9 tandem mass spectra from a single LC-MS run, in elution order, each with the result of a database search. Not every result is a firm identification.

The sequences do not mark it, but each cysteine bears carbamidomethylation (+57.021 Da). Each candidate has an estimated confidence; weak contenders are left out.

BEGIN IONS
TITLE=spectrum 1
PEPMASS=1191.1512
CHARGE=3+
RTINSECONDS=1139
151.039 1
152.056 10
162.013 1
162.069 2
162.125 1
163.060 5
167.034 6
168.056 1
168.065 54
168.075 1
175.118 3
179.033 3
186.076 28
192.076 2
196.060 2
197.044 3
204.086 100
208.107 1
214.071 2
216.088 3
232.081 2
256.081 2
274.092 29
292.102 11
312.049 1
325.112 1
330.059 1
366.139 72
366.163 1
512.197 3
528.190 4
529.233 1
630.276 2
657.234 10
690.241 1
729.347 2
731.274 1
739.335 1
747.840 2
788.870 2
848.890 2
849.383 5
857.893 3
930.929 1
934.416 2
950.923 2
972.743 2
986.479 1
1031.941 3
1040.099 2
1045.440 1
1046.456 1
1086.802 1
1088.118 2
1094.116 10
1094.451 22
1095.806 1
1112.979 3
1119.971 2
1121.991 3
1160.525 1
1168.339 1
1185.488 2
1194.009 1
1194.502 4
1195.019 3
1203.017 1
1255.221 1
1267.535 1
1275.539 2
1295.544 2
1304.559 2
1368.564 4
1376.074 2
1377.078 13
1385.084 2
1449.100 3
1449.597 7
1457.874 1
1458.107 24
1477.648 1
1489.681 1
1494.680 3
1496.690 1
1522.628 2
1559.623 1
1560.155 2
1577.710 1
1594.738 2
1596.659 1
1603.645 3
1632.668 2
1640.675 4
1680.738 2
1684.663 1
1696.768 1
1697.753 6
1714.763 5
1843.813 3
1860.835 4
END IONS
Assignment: QPGEN[Glycan:HexNAc4Hex5Fuc1NeuAc1]GSIVTCGHR
Conf.: 90%
Elemental formula: C139H227N27O79S | Monoisotopic mass: 3570.4296 Da | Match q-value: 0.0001 | Order not fixed by the main ion series: Q1-N5, G6-I8, C11-H13
Explained peaks:
- HexNAc-2H2O, 168.065
- y1, 175.118
- HexNAc-H2O, 186.076
- HexNAc, 204.086
- b2-H2O, 208.107
- NeuAc-H2O, 274.092
- NeuAc, 292.102
- HexHexNAc, 366.139
- HexHexNAcFuc, 512.197
- Hex2HexNAc, 528.190
- y4, 529.233
- y5, 630.276
- HexHexNAcNeuAc, 657.234
- y6, 729.347
- Y1++, 857.893
- Y1+Fuc++, 930.929
- y9, 986.479
- Y1, 1714.763
- Y1+Fuc, 1860.835

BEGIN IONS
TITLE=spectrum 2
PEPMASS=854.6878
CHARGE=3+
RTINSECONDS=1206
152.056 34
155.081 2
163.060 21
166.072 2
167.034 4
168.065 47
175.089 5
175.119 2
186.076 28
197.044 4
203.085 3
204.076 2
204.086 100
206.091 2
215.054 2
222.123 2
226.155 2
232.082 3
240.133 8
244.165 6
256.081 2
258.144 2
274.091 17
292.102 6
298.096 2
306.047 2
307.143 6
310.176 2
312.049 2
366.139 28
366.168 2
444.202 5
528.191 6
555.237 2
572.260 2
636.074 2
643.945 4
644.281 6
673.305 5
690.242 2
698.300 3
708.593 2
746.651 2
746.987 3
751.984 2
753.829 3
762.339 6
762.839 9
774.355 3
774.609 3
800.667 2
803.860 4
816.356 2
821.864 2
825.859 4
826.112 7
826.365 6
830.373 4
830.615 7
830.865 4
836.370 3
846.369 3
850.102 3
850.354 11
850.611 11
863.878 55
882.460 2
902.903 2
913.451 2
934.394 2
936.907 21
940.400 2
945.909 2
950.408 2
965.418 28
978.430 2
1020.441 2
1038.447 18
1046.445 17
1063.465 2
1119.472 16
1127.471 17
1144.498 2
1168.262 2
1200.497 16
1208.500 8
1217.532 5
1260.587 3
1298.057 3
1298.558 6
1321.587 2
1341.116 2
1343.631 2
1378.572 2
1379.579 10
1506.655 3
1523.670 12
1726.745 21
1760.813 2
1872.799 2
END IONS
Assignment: AMSGINNYTQHCK, glycosylated (about 1038 Da of glycan, composition uncertain)
Conf.: 90%
Explained peaks:
- HexNAc-2H2O, 168.065
- a2, 175.089
- HexNAc-H2O, 186.076
- b2, 203.085
- HexNAc, 204.086
- int(SGI-H2O), 240.133
- int(SGI), 258.144
- int(HC), 298.096
- y2, 307.143
- HexHexNAc, 366.139
- y3, 444.202
- Hex2HexNAc, 528.191
- y4-NH3, 555.237
- y4, 572.260
- Y2+++, 643.945
- Y2+++ iso1, 644.281
- y5, 673.305
- Y4+++, 751.984
- Y0++, 762.339
- Y0++ iso1, 762.839
- y6, 836.370
- Y1++, 863.878
- Y1+Fuc++, 936.907
- y7, 950.408
- Y2++, 965.418
- Y2+Fuc++, 1038.447
- y8-H2O, 1046.445
- Y4++, 1127.471
- b11-NH3, 1200.497
- Y5++, 1208.500
- b11, 1217.532
- y11, 1321.587
- Y0, 1523.670
- Y1, 1726.745
- Y1+Fuc, 1872.799

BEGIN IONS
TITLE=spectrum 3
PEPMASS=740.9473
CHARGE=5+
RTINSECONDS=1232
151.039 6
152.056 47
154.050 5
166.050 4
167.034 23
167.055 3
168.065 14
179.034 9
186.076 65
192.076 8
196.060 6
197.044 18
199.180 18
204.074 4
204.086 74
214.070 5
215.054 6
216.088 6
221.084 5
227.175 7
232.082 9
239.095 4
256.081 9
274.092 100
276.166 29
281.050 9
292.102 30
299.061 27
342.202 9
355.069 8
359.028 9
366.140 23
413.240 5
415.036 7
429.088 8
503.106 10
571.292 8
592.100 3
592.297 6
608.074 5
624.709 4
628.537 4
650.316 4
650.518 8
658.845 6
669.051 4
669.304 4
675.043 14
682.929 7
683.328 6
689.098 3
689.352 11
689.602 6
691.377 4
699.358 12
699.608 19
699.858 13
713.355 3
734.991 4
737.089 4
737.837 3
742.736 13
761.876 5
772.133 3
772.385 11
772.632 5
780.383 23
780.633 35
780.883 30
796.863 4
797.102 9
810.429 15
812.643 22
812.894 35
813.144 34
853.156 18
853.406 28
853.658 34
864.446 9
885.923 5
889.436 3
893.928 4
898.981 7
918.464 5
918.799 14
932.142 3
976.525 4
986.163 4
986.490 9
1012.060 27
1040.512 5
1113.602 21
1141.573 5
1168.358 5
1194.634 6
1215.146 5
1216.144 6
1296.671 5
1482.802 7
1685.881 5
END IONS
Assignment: no peptide assigned

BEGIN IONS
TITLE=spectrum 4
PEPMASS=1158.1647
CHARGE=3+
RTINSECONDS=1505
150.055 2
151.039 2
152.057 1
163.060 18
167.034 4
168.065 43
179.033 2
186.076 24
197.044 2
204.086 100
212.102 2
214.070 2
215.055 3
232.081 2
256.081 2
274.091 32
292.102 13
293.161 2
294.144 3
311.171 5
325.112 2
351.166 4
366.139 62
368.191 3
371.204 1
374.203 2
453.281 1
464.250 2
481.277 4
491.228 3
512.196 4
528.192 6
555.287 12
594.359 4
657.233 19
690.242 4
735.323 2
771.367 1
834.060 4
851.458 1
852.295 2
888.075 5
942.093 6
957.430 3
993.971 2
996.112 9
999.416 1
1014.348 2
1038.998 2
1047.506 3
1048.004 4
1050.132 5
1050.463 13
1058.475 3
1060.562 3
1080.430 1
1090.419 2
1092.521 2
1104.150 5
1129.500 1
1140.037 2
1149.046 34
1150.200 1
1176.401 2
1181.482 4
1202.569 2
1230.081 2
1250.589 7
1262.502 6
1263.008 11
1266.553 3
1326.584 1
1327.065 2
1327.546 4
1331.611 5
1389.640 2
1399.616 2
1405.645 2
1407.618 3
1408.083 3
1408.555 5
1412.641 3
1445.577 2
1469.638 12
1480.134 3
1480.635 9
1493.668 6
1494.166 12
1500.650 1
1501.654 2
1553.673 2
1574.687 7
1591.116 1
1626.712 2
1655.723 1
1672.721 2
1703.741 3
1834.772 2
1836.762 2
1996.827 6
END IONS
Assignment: NPVGLIGAENATGETDPSHSK carrying about 1378 Da of N-glycan of unsettled composition
Conf.: 90%
Explained peaks:
- HexNAc-2H2O, 168.065
- HexNAc-H2O, 186.076
- HexNAc, 204.086
- b2, 212.102
- b3-H2O, 293.161
- b3-NH3, 294.144
- b3, 311.171
- b4-NH3, 351.166
- HexHexNAc, 366.139
- b4, 368.191
- y3, 371.204
- a5, 453.281
- b5-NH3, 464.250
- b5, 481.277
- Hex2HexNAc, 528.192
- y5, 555.287
- b6, 594.359
- y7, 771.367
- Y2+++, 834.060
- b9, 851.458
- Y3+++, 888.075
- Y4+++, 942.093
- y9, 957.430
- Y5+++, 996.112
- Y0++, 1047.506
- Y0++ iso1, 1048.004
- y10, 1058.475
- y11, 1129.500
- Y1++, 1149.046
- Y2++, 1250.589
- Y3++, 1331.611
- Y4++, 1412.641
- Y5++, 1493.668
- Y5++ iso1, 1494.166
- y15, 1500.650
- y15 iso1, 1501.654

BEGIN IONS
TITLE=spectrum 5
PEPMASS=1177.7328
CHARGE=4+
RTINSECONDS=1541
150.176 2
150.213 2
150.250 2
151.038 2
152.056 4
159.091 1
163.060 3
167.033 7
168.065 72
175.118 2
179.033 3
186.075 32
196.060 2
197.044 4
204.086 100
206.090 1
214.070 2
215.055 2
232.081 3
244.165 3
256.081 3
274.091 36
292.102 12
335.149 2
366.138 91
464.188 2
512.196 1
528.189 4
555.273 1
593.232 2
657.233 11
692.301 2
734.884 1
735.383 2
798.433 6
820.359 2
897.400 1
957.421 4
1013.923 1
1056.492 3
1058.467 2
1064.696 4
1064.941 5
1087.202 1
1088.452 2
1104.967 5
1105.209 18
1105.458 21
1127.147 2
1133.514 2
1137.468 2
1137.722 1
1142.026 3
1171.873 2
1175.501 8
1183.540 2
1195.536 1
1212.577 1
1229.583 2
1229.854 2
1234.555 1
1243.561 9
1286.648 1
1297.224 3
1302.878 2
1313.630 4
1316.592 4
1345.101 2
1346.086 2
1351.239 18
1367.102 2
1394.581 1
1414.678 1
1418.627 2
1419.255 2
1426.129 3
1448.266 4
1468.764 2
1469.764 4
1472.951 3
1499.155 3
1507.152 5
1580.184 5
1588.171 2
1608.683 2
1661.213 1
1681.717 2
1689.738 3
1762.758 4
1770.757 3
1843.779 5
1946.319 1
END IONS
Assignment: WPAEKEN[Glycan:HexNAc5Hex6Fuc1NeuAc1]DTGVVHQVEECR
Conf.: 90%
Elemental formula: C189H299N35O101S | Monoisotopic mass: 4706.9057 Da | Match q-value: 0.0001 | Order not fixed by the main ion series: W1-D8, G10-V11
Explained peaks:
- imm. W, 159.091
- HexNAc-2H2O, 168.065
- y1, 175.118
- HexNAc-H2O, 186.075
- HexNAc, 204.086
- NeuAc-H2O, 274.091
- NeuAc, 292.102
- y2, 335.149
- HexHexNAc, 366.138
- y3, 464.188
- HexHexNAcFuc, 512.196
- Hex2HexNAc, 528.189
- int(PAEKE), 555.273
- y4, 593.232
- HexHexNAcNeuAc, 657.233
- y5, 692.301
- y6, 820.359
- y7, 957.421
- y8, 1056.492
- Y0++, 1142.026
- y10-NH3, 1195.536
- y10, 1212.577
- Y1++, 1243.561
- y11, 1313.630
- Y1+Fuc++, 1316.592
- Y2++, 1345.101
- Y3++, 1426.129
- Y4++, 1507.152
- Y5++, 1588.171

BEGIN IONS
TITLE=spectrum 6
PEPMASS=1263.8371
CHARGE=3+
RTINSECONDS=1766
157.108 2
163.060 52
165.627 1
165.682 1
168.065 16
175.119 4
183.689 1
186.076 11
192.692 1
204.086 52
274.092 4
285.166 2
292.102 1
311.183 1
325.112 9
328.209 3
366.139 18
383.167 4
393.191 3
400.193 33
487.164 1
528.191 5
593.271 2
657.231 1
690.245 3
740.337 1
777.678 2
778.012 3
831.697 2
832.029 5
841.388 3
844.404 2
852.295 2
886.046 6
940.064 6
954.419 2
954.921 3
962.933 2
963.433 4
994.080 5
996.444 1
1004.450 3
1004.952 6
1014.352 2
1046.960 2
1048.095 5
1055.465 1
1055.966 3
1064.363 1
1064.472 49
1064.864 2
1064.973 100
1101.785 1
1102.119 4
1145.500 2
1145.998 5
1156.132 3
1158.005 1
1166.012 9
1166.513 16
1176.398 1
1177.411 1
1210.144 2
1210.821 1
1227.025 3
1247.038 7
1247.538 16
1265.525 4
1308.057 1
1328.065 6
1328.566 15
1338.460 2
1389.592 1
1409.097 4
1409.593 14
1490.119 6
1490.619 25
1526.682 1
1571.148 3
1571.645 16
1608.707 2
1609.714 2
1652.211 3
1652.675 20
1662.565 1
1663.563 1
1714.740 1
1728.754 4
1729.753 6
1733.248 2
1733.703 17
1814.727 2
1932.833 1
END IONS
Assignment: RQDPASWNETFAEMSR, glycosylated (about 1865 Da of glycan, composition uncertain)
Conf.: 90%
Explained peaks:
- y1-H2O, 157.108
- HexNAc-2H2O, 168.065
- y1, 175.119
- HexNAc-H2O, 186.076
- HexNAc, 204.086
- b2, 285.166
- HexHexNAc, 366.139
- b3-NH3, 383.167
- y3, 393.191
- b3, 400.193
- Hex2HexNAc, 528.191
- y5, 593.271
- y6, 740.337
- Y2+++, 777.678
- Y2+++ iso1, 778.012
- Y3+++, 831.697
- b7, 841.388
- Y0++, 962.933
- Y0++ iso1, 963.433
- Y1++, 1064.472
- Y1++ iso1, 1064.973
- Y2++, 1166.012
- Y2++ iso1, 1166.513
- Y3++, 1247.038
- Y3++ iso1, 1247.538
- Y4++, 1328.065
- Y4++ iso1, 1328.566
- Y5++, 1409.097

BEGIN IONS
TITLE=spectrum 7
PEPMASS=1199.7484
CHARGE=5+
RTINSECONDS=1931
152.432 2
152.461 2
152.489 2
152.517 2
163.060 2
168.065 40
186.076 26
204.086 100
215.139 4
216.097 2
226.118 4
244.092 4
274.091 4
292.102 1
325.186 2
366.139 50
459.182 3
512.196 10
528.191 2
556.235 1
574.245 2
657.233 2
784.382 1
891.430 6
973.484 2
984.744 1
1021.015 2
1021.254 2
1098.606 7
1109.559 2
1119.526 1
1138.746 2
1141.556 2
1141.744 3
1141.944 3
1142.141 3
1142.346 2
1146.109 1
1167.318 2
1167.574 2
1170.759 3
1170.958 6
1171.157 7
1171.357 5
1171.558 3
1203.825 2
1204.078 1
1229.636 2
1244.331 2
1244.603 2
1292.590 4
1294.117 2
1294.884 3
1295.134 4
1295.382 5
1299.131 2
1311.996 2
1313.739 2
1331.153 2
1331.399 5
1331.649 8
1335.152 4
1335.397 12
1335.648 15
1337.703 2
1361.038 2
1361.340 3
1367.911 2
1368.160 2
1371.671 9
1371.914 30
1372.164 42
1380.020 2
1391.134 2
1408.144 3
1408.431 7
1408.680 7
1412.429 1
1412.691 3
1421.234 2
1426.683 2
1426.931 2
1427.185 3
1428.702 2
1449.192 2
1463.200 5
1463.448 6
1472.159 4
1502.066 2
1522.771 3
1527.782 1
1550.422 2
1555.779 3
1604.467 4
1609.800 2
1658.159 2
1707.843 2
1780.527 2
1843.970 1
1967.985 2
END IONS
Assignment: unknown

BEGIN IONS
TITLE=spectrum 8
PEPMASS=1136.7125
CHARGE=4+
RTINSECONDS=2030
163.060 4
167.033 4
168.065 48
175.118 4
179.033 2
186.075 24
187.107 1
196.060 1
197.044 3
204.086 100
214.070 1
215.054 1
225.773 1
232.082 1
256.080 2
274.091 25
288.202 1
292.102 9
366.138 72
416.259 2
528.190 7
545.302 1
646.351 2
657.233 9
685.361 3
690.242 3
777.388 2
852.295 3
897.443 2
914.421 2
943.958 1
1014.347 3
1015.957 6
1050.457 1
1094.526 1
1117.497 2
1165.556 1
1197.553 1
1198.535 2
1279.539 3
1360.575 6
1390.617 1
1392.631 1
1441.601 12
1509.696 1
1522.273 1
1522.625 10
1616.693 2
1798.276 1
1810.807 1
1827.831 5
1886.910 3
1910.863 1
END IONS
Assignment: GTFTDCALANMTEQIR, glycosylated (about 2716 Da of glycan, composition uncertain)
Conf.: 90%
Explained peaks:
- HexNAc-2H2O, 168.065
- y1, 175.118
- HexNAc-H2O, 186.075
- HexNAc, 204.086
- NeuAc-H2O, 274.091
- y2, 288.202
- NeuAc, 292.102
- HexHexNAc, 366.138
- y3, 416.259
- Hex2HexNAc, 528.190
- y4, 545.302
- y5, 646.351
- HexHexNAcNeuAc, 657.233
- y6, 777.388
- Y0++, 914.421
- Y1++, 1015.957
- Y2++, 1117.497
- Y3++, 1198.535
- Y4++, 1279.539
- Y5++, 1360.575
- b14-H2O, 1522.625
- Y0, 1827.831

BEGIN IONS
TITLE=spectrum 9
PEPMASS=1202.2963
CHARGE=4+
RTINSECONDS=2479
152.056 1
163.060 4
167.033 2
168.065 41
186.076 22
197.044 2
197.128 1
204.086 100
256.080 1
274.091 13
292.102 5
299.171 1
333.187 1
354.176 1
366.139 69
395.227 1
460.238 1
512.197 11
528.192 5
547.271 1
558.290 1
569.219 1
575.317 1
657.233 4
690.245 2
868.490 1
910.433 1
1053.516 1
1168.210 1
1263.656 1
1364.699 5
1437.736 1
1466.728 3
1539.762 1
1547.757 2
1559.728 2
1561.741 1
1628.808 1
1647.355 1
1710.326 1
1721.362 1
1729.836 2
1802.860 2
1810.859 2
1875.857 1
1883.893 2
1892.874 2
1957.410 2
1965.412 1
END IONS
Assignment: no reliable match

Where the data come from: Digestion: trypsin. These are HCD spectra.